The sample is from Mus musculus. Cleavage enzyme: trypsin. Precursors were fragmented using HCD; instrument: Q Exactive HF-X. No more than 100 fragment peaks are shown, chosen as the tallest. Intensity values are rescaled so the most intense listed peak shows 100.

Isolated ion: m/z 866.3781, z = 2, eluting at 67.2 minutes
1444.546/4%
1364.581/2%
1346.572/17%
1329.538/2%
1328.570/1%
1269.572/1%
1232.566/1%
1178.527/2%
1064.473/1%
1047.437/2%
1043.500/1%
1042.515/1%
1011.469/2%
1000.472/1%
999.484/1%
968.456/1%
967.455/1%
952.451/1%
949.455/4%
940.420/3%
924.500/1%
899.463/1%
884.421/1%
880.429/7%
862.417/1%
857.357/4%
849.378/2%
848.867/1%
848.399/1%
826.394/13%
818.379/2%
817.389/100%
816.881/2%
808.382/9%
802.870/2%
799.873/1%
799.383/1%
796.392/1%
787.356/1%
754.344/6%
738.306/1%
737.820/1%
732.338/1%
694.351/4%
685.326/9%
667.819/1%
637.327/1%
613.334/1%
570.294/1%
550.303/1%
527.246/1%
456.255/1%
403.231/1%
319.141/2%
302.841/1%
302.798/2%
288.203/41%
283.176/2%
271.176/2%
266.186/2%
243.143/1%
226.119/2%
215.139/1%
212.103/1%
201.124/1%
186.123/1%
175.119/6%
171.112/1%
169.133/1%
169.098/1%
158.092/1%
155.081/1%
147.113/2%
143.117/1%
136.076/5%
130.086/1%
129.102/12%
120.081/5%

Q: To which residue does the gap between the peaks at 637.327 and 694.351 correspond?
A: Gap of 57.024 observed, consistent with residue mass 57.021 for glycine (G).

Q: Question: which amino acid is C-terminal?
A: R (arginine).

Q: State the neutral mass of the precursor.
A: With 1.00728 as the proton mass, (m/z − 1.00728) × 2 = 1730.742 Da.

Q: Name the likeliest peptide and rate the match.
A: GLERNDS[+79.9663]WGSFDLR
Match probability: 0.99
Could also be: n/a

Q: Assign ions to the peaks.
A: 817.389 is p-H3PO4^2, 288.203 is y2, 1346.572 is b12-H3PO4, 685.326 is b6, 880.429 is y7, 754.344 is b7-H3PO4, 175.119 is y1, 120.081 is F immonium, 1444.546 is b12, 949.455 is y8-H3PO4, 857.357 is p-H2O^2, 694.351 is y6, 940.420 is b8-H3PO4, 271.176 is y2-NH3, 1329.538 is b11, 1047.437 is y8, 1178.527 is y10-H3PO4, 143.117 is a2, 637.327 is y5, 667.819 is y11-H3PO4^2, 456.255 is b4, 1064.473 is y9-H3PO4, 550.303 is y4, 570.294 is b5, 403.231 is y3, 732.338 is y12-H3PO4^2, 158.092 is y1-NH3, 171.112 is b2, 862.417 is y7-H2O

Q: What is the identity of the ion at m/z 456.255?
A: The peak at m/z 456.255 is assigned to b4, which represents the first 4 residues (GLER), charge 1+.